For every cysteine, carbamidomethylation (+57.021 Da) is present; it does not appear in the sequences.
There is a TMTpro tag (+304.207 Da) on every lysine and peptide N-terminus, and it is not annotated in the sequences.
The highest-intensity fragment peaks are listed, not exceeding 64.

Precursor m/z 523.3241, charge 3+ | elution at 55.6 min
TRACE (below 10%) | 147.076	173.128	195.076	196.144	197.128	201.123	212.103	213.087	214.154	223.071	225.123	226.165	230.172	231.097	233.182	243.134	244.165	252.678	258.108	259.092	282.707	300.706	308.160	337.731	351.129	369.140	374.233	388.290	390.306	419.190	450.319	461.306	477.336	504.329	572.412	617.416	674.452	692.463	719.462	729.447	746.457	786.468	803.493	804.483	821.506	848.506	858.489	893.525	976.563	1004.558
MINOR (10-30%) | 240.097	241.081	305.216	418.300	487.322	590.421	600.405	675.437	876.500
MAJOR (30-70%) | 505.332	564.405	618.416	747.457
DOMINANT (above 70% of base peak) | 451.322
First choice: ISLEEQLK (very high)
Mods: only the fixed ones
Calculated mass: 1566.9478 Da
Share of listed intensity explained: 86%
Backbone bonds with an ion: 7 of 7
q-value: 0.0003
Source protein: Rab GTPase-binding effector protein 1 (RABEP1, Q15276)
Protein positions: 777-784
Residues the ladder does not order: none
What each peak is:
y1	451.322
b4	747.457
b2	505.332
b3	618.416
y2	564.405
b1	418.300
b5	876.500
b2-H2O	487.322
internal EQ-H2O	240.097
internal EE-H2O	241.081
b3-H2O	600.405
y3-NH3	675.437
a3	590.421
intact tag	305.216
a4	719.462
a1	390.306
internal EE	259.092
b6	1004.558
y3	692.463
internal EQ	258.108
a5	848.506
internal LE	243.134
y2^2+	282.707
internal SL-CO	173.128
a2	477.336
y4	821.506
a6	976.563
y4-NH3	804.483
y1^2+	226.165
y4-H2O	803.493
internal EE-CO	231.097
b5-H2O	858.489
internal SL	201.123
y3-H2O	674.452
internal LE-H2O	225.123
b4-H2O	729.447

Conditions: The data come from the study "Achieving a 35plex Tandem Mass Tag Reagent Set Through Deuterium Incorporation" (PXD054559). The origin of the sample is Homo sapiens. Conditions of this sample: material: cells. The digest was prepared with trypsin. Frag. method: HCD.